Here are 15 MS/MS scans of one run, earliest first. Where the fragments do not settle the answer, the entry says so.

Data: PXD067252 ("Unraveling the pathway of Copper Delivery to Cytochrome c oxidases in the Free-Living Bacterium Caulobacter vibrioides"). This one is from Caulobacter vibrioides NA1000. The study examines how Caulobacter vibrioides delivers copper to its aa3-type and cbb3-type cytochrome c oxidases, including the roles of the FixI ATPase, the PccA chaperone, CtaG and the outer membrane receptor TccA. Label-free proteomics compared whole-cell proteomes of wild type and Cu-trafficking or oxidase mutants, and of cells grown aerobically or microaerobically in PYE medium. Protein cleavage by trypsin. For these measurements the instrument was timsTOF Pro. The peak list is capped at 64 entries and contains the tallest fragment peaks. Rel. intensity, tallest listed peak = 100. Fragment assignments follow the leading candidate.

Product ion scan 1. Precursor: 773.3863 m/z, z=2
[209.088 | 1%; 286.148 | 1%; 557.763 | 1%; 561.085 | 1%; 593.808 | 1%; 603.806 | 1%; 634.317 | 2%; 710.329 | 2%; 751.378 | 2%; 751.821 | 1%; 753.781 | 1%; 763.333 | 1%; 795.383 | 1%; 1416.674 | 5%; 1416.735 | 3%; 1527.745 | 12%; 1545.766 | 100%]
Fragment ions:
* 795.38 = y7
* 286.15 = b2
* 751.38 = b6
* 557.76 = b9++
Candidate: ERPRPDYEAVGQ(deam)K
Confidence: fairly confident
Other contenders: none

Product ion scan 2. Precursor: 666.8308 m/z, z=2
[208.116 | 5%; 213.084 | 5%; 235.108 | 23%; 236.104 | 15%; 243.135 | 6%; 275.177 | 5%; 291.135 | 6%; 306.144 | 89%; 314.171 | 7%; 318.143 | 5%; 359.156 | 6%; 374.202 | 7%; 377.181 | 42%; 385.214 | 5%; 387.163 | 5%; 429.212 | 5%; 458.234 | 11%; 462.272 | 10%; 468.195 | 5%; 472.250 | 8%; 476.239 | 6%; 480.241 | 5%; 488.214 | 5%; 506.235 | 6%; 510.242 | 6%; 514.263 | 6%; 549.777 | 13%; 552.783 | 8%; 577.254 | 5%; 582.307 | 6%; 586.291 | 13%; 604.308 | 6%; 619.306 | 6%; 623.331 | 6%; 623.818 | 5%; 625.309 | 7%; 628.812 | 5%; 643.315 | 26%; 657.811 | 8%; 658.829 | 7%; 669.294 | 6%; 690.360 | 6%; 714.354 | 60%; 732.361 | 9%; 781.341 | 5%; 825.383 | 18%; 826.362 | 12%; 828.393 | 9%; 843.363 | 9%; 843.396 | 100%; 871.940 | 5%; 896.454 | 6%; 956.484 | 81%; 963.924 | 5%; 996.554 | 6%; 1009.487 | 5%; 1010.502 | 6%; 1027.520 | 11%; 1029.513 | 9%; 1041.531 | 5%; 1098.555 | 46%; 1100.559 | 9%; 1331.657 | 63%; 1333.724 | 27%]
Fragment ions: none
Candidate: not identified

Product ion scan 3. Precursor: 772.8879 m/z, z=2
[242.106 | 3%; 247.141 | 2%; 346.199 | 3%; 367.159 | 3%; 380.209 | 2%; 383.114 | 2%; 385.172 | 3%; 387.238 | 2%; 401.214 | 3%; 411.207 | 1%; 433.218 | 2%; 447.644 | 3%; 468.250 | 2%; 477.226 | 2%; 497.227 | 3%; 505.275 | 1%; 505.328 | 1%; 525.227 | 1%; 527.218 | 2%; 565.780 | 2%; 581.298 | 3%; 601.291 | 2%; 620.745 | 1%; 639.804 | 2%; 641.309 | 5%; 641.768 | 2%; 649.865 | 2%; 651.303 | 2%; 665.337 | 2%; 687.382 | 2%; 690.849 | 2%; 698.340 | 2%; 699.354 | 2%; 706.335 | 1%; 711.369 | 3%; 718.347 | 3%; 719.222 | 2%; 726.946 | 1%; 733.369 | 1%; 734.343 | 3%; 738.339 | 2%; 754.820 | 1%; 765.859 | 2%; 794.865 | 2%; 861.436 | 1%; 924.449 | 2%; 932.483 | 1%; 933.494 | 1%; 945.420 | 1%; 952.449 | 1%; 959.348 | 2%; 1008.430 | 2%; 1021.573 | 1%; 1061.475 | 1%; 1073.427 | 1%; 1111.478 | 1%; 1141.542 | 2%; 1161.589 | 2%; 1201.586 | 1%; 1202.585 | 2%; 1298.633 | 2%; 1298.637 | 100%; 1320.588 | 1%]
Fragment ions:
* 687.38 = y6
* 861.44 = y8
* 932.48 = y9
* 565.78 = y11++
* 1201.59 = y12
* 601.29 = y12++
* 1298.63 = y13
* 699.35 = y14++
* 247.14 = b2
* 641.31 = y13-NH3++
* 690.85 = y14-NH3++
* 933.49 = y9 M+1
* 1202.59 = y12 M+1
Candidate: FVPAT(-h2o)DASSNEGLVR
Confidence: doubtful
Other contenders: FVPATD(-h2o)ASSNEGLVR (doubtful)
Same sequence; the site is what is uncertain.

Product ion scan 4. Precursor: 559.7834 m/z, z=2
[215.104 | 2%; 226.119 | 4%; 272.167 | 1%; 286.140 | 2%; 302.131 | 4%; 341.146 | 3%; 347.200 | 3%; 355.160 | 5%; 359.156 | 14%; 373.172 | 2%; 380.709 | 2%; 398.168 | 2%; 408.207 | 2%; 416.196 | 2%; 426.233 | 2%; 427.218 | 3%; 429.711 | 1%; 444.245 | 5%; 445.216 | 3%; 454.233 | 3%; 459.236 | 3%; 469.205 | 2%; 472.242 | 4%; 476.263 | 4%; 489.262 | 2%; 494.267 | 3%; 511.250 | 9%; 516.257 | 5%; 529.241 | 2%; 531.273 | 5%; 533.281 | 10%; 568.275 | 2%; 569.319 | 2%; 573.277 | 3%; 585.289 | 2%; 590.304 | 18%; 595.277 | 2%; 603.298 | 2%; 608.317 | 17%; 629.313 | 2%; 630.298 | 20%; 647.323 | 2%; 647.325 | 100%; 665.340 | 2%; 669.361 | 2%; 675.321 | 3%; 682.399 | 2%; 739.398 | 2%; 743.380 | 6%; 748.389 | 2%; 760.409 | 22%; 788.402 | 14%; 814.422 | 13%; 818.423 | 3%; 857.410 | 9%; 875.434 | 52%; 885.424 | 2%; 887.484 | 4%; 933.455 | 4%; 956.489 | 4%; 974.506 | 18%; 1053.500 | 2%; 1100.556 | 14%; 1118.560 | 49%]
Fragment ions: none
Candidate: none found

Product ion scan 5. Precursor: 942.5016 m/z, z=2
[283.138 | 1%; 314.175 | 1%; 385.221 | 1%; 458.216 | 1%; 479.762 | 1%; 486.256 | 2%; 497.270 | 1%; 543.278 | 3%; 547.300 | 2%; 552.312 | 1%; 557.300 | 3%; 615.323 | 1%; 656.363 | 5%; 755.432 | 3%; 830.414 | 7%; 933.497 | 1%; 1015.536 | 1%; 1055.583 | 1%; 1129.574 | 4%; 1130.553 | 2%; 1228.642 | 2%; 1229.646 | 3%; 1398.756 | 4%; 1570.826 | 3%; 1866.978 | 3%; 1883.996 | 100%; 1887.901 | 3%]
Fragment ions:
* 547.30 = y4
* 830.41 = y7
* 1015.54 = y9
* 1129.57 = y10
* 1228.64 = y11
* 1398.76 = y13
* 1570.83 = y15
* 314.18 = b3
* 486.26 = b5
* 543.28 = b6
* 656.36 = b7
* 755.43 = b8
* 933.50 = parent-H2O++
* 1884.00 = parent
Candidate: VVDTAGIVNGKPGEIVC(cam)R
Confidence: fairly confident
Other contenders: none

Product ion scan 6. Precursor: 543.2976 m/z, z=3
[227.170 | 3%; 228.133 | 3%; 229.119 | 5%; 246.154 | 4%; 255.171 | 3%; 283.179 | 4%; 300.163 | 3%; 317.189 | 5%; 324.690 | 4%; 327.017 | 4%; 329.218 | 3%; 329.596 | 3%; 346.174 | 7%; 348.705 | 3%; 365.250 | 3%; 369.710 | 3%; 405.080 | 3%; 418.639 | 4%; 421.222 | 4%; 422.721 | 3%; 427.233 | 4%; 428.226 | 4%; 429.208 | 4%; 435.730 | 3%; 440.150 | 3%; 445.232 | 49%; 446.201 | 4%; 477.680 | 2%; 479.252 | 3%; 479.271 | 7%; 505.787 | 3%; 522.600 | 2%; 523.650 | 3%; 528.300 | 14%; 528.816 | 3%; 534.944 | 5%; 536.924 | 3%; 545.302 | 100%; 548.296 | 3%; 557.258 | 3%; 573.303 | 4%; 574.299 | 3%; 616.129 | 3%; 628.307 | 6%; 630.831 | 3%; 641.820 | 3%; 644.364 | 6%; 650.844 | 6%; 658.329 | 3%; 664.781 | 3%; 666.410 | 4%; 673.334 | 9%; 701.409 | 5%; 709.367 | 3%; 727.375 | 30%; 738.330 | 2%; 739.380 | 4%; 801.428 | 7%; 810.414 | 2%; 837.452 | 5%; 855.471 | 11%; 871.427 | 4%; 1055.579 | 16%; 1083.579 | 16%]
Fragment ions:
* 246.15 = y2
* 317.19 = y3
* 545.30 = y5
* 644.36 = y6
* 573.30 = y10++
* 329.22 = b3
* 871.43 = b8
* 1083.58 = b10
* 727.38 = b14++
* 300.16 = y3-NH3
* 428.23 = y4-H2O
* 429.21 = y4-NH3
* 837.45 = y8-NH3
* 641.82 = y12-NH3++
* 1055.58 = a10
* 229.12 = VE internal
* 446.20 = PGQY internal
Candidate: SLKPGQYN(-nh3)LVVEAAR
Confidence: tentative
Other contenders: SLKPGQ(-nh3)YNLVVEAAR (doubtful)
Same sequence; the site is what is uncertain.

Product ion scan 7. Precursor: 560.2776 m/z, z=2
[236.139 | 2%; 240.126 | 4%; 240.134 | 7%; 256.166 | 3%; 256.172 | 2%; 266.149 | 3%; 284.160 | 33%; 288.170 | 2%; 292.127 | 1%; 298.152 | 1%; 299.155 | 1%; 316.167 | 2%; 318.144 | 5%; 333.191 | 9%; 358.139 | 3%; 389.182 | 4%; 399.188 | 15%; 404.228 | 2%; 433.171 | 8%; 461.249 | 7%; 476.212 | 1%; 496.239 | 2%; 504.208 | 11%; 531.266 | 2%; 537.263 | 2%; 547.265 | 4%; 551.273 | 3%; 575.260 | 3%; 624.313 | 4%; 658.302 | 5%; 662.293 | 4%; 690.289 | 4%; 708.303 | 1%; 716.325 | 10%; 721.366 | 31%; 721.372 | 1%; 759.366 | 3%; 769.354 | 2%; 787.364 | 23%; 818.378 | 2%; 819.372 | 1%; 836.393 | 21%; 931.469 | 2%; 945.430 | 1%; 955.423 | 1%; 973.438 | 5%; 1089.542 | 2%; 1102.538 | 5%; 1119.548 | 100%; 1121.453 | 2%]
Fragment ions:
* 333.19 = y2
* 404.23 = y3
* 461.25 = y4
* 624.31 = y5
* 721.37 = y6
* 836.39 = y7
* 284.16 = b3
* 399.19 = b4
* 496.24 = b5
* 716.33 = b7
* 787.36 = b8
* 973.44 = b9
* 316.17 = y2-NH3
* 818.38 = y7-H2O
* 819.37 = y7-NH3
* 931.47 = y8-H2O
* 266.15 = b3-H2O
* 769.35 = b8-H2O
* 955.42 = b9-H2O
* 256.17 = a3
* 759.37 = a8
* 551.27 = parent-H2O++
* 1119.55 = parent
* 292.13 = YGA internal
* 318.14 = PYG internal
* 389.18 = PYGA internal
* 433.17 = DPYG internal
* 575.26 = PYGAW internal
Candidate: T(-h2o)SIDPYGAWK
Confidence: tentative
Other contenders: TS(-h2o)IDPYGAWK (doubtful)
Same sequence; the site is what is uncertain.

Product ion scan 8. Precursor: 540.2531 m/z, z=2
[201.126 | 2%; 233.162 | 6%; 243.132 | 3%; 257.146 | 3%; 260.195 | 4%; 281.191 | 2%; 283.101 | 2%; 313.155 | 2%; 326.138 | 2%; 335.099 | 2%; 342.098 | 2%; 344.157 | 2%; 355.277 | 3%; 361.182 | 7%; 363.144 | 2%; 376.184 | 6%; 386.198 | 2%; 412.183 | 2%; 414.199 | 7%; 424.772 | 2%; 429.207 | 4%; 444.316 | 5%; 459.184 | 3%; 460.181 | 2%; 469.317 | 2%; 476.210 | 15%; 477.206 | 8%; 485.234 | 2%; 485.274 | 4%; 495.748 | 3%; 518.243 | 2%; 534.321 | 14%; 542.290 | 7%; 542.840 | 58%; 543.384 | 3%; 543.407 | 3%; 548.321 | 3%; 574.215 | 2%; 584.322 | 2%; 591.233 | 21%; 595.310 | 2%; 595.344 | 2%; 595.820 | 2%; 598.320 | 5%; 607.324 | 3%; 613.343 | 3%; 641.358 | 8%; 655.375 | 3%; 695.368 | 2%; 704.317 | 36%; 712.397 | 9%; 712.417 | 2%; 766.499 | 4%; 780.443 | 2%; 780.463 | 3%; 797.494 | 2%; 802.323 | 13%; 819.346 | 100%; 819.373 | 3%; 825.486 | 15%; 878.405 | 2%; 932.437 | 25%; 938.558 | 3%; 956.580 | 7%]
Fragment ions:
* 361.18 = y3
* 476.21 = y4
* 591.23 = y5
* 704.32 = y6
* 819.35 = y7
* 932.44 = y8
* 376.18 = b3
* 344.16 = y3-NH3
* 459.18 = y4-NH3
* 574.22 = y5-NH3
* 802.32 = y7-NH3
* 233.16 = a2
Candidate: FLDLDDEGR
Confidence: confident
Other contenders: none

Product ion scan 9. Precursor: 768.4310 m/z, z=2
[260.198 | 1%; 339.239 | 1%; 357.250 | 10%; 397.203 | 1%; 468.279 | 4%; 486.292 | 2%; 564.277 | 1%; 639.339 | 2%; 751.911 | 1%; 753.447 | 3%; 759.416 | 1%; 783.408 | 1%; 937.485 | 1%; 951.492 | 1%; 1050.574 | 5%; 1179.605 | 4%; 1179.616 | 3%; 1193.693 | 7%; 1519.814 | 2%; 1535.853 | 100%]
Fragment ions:
* 260.20 = y2
* 357.25 = y3
* 486.29 = y4
* 753.45 = y7
* 1193.69 = y11
* 783.41 = b7
* 951.49 = b9
* 1050.57 = b10
* 1179.62 = b11
* 339.24 = y3-H2O
* 468.28 = y4-H2O
* 759.42 = parent-H2O++
* 1535.85 = parent
Candidate: LNDNGLRPAVEPLK
Confidence: fairly confident
Other contenders: none

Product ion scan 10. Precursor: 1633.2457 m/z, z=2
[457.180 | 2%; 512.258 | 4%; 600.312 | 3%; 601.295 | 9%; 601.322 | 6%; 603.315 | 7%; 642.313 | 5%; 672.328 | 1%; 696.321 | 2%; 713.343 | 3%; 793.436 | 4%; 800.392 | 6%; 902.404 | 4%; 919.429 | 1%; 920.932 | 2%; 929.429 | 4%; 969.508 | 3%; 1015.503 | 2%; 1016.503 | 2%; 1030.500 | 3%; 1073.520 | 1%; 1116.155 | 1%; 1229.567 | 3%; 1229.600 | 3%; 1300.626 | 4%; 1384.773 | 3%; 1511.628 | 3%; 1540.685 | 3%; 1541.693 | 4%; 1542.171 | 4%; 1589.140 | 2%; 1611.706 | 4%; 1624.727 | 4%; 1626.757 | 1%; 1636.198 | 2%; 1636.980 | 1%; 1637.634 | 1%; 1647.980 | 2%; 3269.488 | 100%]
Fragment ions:
* 601.30 = y5
* 672.33 = y6
* 800.39 = y7
* 929.43 = y8
* 1030.50 = y9
* 1229.57 = y11
* 1300.63 = y12
* 1540.69 = y30++
* 1015.50 = b10
* 1016.50 = b10 M+1
Candidate: AIPC(cam)AQAGFVGGGC(cam)TMTDAVAAQTEQAGFYSK at M+1
Confidence: fairly confident
Other contenders: none

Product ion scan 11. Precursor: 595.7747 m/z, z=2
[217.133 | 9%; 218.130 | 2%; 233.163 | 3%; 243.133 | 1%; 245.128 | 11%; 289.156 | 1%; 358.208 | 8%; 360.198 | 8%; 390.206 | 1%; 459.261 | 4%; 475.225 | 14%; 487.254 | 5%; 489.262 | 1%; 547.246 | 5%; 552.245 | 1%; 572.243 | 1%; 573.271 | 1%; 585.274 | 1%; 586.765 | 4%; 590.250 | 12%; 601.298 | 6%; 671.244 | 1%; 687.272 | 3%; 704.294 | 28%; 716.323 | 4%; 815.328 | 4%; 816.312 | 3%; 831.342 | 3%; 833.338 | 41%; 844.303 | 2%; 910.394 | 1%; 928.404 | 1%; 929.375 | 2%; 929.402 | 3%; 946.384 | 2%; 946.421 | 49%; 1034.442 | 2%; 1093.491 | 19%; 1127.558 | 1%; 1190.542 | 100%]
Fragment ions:
* 360.20 = y3
* 475.23 = y4
* 590.25 = y5
* 704.29 = y6
* 833.34 = y7
* 946.42 = y8
* 1093.49 = y9
* 547.25 = y9++
* 245.13 = b2
* 358.21 = b3
* 487.25 = b4
* 601.30 = b5
* 716.32 = b6
* 831.34 = b7
* 572.24 = y5-H2O
* 687.27 = y6-NH3
* 815.33 = y7-H2O
* 816.31 = y7-NH3
* 928.40 = y8-H2O
* 929.40 = y8-NH3
* 217.13 = a2
* 459.26 = a4
* 586.77 = parent-H2O++
* 1190.54 = parent
* 243.13 = LE internal
Candidate: PFLENDDANR
Confidence: confident
Other contenders: none

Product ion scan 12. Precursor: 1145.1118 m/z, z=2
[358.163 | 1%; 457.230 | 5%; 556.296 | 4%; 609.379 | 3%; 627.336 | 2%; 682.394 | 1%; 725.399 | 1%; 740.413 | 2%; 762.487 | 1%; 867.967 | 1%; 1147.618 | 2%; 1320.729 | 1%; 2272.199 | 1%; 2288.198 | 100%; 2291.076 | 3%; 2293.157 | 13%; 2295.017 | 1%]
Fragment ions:
* 609.38 = y5
* 1320.73 = y12
* 358.16 = b3
* 457.23 = b4
* 556.30 = b5
* 627.34 = b6
* 740.41 = b7
Candidate: DIEVVAINDLGPVETN(deam)AHLLR
Confidence: leaning
Other contenders: none

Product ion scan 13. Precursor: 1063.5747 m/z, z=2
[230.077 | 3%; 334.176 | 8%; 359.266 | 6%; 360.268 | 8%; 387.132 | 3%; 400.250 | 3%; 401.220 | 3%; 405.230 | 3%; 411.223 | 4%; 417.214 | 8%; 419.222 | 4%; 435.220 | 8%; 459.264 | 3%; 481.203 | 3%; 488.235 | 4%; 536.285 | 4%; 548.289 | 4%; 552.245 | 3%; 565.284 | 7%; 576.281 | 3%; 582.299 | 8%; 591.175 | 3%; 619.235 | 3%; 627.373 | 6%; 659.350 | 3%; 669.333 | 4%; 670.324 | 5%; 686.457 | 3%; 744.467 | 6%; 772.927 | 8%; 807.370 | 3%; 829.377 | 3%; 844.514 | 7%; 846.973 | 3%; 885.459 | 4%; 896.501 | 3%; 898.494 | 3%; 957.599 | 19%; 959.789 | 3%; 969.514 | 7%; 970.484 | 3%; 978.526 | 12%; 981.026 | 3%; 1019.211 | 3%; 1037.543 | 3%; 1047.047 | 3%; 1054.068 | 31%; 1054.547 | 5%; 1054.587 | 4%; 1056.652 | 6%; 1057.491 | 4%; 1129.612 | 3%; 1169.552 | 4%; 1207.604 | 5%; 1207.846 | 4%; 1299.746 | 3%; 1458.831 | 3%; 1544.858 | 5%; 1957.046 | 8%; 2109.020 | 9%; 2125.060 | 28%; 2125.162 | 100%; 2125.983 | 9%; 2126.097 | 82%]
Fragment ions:
* 359.27 = y3
* 686.46 = y6
* 844.51 = y8
* 957.60 = y9
* 1056.65 = y10
* 1544.86 = y15
* 772.93 = y15++
* 978.53 = y18++
* 334.18 = b3
* 435.22 = b4
* 582.30 = b5
* 669.33 = b6
* 1169.55 = b11
* 969.51 = y18-H2O++
* 417.21 = b4-H2O
* 1054.59 = parent-H2O++
Candidate: AVYTFSNN(deam)TAVLTGDVILVK
Confidence: tentative
Other contenders: AVYTFSN(deam)NTAVLTGDVILVK (tentative)
Same sequence; the site is what is uncertain.

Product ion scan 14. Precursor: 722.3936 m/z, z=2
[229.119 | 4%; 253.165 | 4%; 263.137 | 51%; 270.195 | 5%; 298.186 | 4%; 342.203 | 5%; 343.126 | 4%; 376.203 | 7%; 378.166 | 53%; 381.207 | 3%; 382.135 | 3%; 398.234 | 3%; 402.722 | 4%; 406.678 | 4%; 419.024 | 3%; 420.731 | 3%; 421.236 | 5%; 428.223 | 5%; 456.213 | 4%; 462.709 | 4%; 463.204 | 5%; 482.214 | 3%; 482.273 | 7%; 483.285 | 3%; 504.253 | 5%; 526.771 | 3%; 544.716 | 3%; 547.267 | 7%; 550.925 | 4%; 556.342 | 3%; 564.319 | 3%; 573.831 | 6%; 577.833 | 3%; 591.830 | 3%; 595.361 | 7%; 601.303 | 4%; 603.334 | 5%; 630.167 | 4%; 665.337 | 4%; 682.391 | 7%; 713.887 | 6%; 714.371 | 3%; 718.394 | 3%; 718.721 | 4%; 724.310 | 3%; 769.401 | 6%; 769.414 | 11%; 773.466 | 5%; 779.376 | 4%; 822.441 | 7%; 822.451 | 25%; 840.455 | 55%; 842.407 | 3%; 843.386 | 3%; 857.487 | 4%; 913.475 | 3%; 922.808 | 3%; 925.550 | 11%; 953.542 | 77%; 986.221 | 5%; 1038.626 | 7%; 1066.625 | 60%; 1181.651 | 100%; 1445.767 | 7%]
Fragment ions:
* 263.14 = y2
* 378.17 = y3
* 270.20 = b2
* 482.27 = b4
* 595.36 = b5
* 682.39 = b6
* 769.41 = b7
* 840.46 = b8
* 420.73 = b8++
* 953.54 = b9
* 1066.63 = b10
* 1181.65 = b11
* 253.17 = b2-NH3
* 376.20 = b7-H2O++
* 822.45 = b8-H2O
* 925.55 = a9
* 1038.63 = a10
* 713.89 = parent-NH3++
* 229.12 = DL internal
* 342.20 = IID internal
Candidate: LRPDLSSAIIDPF
Confidence: confident
Other contenders: none

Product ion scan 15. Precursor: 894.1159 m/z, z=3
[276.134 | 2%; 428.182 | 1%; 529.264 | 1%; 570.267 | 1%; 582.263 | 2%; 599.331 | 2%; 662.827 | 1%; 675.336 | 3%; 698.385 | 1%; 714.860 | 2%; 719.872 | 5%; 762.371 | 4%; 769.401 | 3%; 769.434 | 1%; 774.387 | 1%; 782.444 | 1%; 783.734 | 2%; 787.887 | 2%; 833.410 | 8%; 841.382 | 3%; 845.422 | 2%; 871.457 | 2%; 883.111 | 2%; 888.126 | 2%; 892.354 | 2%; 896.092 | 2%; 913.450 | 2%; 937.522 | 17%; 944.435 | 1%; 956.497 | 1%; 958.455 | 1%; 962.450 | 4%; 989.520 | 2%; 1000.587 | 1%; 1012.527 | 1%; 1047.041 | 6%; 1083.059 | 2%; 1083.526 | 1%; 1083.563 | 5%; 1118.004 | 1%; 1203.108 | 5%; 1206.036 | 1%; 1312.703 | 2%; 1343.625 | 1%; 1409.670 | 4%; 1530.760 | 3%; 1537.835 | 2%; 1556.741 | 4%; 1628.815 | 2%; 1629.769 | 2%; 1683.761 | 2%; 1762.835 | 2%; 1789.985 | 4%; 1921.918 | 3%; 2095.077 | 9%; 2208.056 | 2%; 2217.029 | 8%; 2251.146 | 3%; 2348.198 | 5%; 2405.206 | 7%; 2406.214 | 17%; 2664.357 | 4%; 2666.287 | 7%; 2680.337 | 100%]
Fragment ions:
* 782.44 = y14++
* 1789.99 = y16
* 989.52 = y18++
* 1047.04 = y19++
* 2251.15 = y21
* 2348.20 = y22
* 2405.21 = y23
* 1203.11 = y23++
* 276.13 = b2
* 841.38 = b16++
* 570.27 = b6-H2O
* 888.13 = parent-H2O+++
* 2680.34 = parent
* 2406.21 = y23 M+1
Candidate: FQGPSAN(deam)GMPELHNLSPSISVLLDR
Confidence: fairly confident
Other contenders: none